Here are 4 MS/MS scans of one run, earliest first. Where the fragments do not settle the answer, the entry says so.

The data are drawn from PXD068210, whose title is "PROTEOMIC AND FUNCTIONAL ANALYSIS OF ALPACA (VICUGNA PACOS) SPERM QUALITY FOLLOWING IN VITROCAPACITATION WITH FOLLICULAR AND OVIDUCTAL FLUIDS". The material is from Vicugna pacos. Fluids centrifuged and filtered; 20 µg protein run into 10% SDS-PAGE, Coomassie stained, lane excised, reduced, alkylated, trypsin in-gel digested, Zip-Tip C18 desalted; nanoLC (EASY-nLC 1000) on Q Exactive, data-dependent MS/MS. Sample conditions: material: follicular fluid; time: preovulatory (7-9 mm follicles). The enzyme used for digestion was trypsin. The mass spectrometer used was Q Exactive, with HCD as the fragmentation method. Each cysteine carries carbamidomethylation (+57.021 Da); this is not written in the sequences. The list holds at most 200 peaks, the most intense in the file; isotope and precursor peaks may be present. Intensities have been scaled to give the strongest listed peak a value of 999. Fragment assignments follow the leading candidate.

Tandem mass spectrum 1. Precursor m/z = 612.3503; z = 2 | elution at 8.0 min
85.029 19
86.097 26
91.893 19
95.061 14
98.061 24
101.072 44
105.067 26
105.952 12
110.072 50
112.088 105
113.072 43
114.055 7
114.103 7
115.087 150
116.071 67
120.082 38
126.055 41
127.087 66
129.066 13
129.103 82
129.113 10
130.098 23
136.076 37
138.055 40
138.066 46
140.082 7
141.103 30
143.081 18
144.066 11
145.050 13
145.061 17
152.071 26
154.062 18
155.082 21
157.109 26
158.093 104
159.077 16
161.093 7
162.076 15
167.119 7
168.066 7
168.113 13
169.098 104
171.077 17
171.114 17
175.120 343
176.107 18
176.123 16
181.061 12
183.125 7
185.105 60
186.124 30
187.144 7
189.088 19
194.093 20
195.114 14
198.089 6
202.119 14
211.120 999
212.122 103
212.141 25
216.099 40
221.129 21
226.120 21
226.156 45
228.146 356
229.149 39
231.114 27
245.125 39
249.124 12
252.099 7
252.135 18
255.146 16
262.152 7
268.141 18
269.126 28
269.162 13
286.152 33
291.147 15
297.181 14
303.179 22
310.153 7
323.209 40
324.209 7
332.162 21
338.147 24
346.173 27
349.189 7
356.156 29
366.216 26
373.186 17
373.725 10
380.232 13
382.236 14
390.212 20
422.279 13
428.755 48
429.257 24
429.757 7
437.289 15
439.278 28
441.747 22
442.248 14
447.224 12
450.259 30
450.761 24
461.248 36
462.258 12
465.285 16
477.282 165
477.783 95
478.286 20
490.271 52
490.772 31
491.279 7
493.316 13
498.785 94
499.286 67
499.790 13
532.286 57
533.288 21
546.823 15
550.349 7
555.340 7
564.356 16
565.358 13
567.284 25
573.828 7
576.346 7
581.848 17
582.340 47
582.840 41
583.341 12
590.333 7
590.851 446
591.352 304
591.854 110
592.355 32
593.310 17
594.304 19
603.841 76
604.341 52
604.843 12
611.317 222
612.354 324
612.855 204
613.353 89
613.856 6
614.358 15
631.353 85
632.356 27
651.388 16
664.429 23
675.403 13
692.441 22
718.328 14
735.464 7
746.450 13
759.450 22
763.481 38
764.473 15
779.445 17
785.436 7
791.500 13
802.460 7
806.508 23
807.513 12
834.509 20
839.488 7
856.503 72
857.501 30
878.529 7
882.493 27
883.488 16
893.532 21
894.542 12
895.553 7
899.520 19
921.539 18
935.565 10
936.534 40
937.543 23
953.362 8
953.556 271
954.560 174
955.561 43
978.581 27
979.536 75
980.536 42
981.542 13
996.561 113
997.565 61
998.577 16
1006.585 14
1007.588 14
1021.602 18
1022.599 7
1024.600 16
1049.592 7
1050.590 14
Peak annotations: no ion series assigned
Top candidate: not identified

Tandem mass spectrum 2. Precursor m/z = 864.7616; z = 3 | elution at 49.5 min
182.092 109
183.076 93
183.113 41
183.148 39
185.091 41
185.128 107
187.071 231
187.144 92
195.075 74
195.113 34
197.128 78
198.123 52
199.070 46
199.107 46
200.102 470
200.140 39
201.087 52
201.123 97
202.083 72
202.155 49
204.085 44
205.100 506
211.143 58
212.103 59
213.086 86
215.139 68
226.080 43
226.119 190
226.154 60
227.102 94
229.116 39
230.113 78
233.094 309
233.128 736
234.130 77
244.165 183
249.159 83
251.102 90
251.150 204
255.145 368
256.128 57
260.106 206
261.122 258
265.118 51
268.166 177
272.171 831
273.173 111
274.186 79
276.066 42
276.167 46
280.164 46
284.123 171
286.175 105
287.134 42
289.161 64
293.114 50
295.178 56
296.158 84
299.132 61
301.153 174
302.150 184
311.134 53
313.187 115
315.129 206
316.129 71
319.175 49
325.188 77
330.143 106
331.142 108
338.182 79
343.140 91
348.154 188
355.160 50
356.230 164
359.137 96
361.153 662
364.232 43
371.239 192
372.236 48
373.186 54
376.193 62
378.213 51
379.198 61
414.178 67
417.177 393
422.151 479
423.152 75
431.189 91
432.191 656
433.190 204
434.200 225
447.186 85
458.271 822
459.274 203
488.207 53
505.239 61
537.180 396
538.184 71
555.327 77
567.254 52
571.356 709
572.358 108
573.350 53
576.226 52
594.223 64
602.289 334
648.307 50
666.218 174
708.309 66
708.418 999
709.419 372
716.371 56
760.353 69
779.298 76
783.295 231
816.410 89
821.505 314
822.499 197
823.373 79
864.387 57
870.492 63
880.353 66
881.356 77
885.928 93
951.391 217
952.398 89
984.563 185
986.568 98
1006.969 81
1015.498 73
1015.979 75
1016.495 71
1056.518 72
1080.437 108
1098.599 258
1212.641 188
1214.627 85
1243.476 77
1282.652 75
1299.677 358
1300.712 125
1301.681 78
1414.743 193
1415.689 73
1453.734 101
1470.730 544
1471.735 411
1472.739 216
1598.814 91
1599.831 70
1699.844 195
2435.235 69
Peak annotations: 272.171 y2 +PR | 371.239 y3 +V | 458.271 y4 +S | 571.356 y5 +L | 708.418 y6 +H | 821.505 y7 +L | 984.563 y8 +Y | 1098.599 y9 +N | 1212.641 y10 +N | 1299.677 y11 +S | 1470.730 y13 +GN | 1598.814 y14 +Q | 1699.844 y15 +T | 233.094 b2 +TM | 361.153 b3 +Q | 432.191 b4 +A | 255.145 y2-NH3 | 1282.652 y11-NH3 | 1453.734 y13-NH3 | 1015.498 y18-NH3++ | 343.140 b3-H2O | 414.178 b4-H2O | 205.100 a2 | 183.113 internal LS-H2O | 183.148 internal LP-CO | 185.128 internal AL | 197.128 internal VP | 200.102 internal QA | 201.123 internal LS | 202.083 internal NS | 211.143 internal LP | 212.103 internal TQ-H2O | 230.113 internal TQ | 233.128 internal PY-CO | 251.102 internal YS | 251.150 internal LH | 260.106 internal MQ | 261.122 internal PY | 287.134 internal TQG | 313.187 internal QAL | 330.143 internal PYS-H2O | 331.142 internal MQA | 338.182 internal HLS | 348.154 internal PYS | 364.232 internal LHL | 505.239 internal NNYL | 234.130 internal PY-CO isotope | 273.173 y2 isotope | 459.274 y4 isotope | 572.358 y5 isotope | 709.419 y6 isotope | 1471.735 y13 isotope | 1472.739 y13 2nd isotope | 1599.831 y14 isotope
Top candidate: TMQALPYSTQGNSNNYLHLSVPR via the M+1 peak
Assignment confidence: confident, 99%
Formula: C112H175N33O36S
Calculated monoisotopic mass: 2590.2598 Da
Intensity explained: 57%

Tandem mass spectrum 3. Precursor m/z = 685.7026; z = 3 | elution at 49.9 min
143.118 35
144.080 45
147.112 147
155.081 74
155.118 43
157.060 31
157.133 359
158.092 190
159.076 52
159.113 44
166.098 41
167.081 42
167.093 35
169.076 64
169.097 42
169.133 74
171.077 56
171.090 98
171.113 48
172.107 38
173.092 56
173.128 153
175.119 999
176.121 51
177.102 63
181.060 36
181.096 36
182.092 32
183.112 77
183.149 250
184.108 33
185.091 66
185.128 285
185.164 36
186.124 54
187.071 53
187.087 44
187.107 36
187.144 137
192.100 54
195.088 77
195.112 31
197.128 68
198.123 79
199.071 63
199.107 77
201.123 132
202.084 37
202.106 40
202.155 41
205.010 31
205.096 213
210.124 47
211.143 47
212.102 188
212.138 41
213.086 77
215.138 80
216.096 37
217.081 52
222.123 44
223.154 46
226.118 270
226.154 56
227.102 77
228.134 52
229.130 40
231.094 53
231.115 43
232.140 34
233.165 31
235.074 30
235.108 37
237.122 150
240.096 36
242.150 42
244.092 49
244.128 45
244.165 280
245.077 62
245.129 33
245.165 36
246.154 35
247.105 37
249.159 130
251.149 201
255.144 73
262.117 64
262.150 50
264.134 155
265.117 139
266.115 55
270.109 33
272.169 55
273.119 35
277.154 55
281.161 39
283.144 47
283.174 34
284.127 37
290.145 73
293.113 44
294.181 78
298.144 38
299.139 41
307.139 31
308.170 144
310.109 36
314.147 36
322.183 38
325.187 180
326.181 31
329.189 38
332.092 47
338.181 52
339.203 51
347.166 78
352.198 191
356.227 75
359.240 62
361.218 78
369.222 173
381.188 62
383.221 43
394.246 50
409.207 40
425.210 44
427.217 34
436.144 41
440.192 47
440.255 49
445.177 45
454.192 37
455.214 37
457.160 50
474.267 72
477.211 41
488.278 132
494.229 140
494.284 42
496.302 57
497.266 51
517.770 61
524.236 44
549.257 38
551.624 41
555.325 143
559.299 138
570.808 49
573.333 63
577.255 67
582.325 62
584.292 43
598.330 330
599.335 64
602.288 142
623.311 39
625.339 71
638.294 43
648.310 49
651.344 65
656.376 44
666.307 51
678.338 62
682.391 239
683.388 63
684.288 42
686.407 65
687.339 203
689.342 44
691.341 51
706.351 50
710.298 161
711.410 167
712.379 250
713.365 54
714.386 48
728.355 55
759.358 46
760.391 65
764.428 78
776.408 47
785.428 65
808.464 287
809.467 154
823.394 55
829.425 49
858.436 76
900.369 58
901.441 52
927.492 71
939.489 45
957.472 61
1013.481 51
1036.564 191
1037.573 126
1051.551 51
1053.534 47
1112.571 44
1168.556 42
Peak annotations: 175.119 y1 +R | 272.169 y2 +P | 369.222 y3 +P | 440.255 y4 +A | 598.330 y6 +GT | 711.410 y7 +L | 808.464 y8 +P | 829.425 b7 | 957.472 b8 +Q | 158.092 y1-NH3 | 255.144 y2-NH3 | 352.198 y3-NH3 | 262.150 y5-H2O++ | 169.133 b3-H2O++ | 939.489 b8-H2O | 176.121 y1 isotope | 599.335 y6 isotope | 809.467 y8 isotope
Top candidate: KLLETEDQAAFPLGTAPPR via the M+1 peak
Assignment confidence: fairly confident, 85%
Formula: C92H148N24O29
Calculated monoisotopic mass: 2053.0844 Da
Intensity explained: 19%

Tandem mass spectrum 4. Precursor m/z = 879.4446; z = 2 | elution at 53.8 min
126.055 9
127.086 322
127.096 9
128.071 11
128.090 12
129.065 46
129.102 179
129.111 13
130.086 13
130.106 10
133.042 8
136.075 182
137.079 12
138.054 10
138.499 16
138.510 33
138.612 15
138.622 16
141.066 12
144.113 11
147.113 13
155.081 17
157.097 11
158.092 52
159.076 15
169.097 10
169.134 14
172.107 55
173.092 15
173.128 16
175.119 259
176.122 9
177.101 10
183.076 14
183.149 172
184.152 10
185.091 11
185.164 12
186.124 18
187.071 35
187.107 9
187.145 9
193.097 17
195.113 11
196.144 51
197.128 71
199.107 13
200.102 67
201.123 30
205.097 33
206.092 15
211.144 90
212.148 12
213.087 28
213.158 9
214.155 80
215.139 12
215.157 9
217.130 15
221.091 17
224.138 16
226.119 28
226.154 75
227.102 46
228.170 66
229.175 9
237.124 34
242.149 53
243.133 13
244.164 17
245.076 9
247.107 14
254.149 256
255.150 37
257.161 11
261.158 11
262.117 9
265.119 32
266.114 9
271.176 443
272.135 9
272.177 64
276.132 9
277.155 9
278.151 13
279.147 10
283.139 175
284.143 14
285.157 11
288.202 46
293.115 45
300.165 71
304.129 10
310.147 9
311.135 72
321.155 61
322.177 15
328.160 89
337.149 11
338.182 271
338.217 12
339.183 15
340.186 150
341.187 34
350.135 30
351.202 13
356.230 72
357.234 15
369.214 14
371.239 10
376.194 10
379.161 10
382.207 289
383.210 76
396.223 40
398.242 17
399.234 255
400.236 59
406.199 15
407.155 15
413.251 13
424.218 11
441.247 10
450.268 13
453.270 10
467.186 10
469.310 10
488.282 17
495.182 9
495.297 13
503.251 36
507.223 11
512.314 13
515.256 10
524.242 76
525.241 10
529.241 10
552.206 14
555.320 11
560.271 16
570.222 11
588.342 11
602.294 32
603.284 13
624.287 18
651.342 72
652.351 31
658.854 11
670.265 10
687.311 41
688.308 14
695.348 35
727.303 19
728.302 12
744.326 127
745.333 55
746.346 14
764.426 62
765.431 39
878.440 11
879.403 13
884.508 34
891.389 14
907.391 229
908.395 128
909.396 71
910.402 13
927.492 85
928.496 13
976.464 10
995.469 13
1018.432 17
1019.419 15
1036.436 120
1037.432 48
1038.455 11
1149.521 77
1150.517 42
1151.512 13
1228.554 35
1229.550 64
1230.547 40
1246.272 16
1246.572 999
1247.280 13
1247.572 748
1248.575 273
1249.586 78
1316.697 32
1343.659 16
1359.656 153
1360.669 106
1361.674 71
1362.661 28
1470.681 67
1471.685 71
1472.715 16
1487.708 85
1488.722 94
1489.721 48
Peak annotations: 175.119 y1 +R | 338.182 y2 +Y | 524.242 y4 +GE | 687.311 y5 +Y | 744.326 y6 +G | 907.391 y7 +Y | 1036.436 y8 +E | 1149.521 y9 +L | 1246.572 y10 +P | 1359.656 y11 +L | 1487.708 y12 +Q | 271.176 b2 +VK(carb) | 399.234 b3 +Q | 512.314 b4 +L | 158.092 y1-NH3 | 321.155 y2-NH3 | 507.223 y4-NH3 | 727.303 y6-NH3 | 1018.432 y8-H2O | 1228.554 y10-H2O | 1229.550 y10-NH3 | 1470.681 y12-NH3 | 254.149 b2-NH3 | 382.207 b3-NH3 | 495.297 b4-NH3 | 371.239 a3 | 159.076 internal GE-CO | 183.149 internal LP-CO | 187.071 internal GE | 193.097 internal YG-CO | 211.144 internal LP | 214.155 internal QL-CO | 215.139 internal LE-CO | 221.091 internal YG | 242.149 internal QL | 243.133 internal LE | 265.119 internal EY-CO | 293.115 internal EY | 300.165 internal K(carb)Q | 322.177 internal PLE-H2O | 340.186 internal PLE | 350.135 internal EYG | 406.199 internal LEY | 407.155 internal GYGE | 413.251 internal K(carb)QL | 453.270 internal LPLE | 503.251 internal PLEY | 560.271 internal PLEYG | 136.075 immonium Y | 137.079 immonium Y isotope | 176.122 y1 isotope | 184.152 internal LP-CO isotope | 212.148 internal LP isotope | 215.157 internal QL-CO isotope | 255.150 b2-NH3 isotope | 272.177 b2 isotope | 339.183 y2 isotope | 341.187 internal PLE isotope | 383.210 b3-NH3 isotope | 400.236 b3 isotope | 525.241 y4 isotope | 688.308 y5 isotope | 728.302 y6-NH3 isotope | 745.333 y6 isotope | 908.395 y7 isotope | 909.396 y7 2nd isotope | 910.402 y7 3rd isotope | 1037.432 y8 isotope | 1150.517 y9 isotope | 1151.512 y9 2nd isotope | 1230.547 y10-NH3 isotope | 1247.572 y10 isotope | 1248.575 y10 2nd isotope | 1249.586 y10 3rd isotope | 1360.669 y11 isotope | 1361.674 y11 2nd isotope | 1471.685 y12-NH3 isotope | 1488.722 y12 isotope | 1489.721 y12 2nd isotope
Top candidate: VK(carb)QLPLEYGYGEYR
Assignment confidence: fairly confident, 85%
Formula: C81H120N20O24
Calculated monoisotopic mass: 1756.8784 Da
Intensity explained: 70%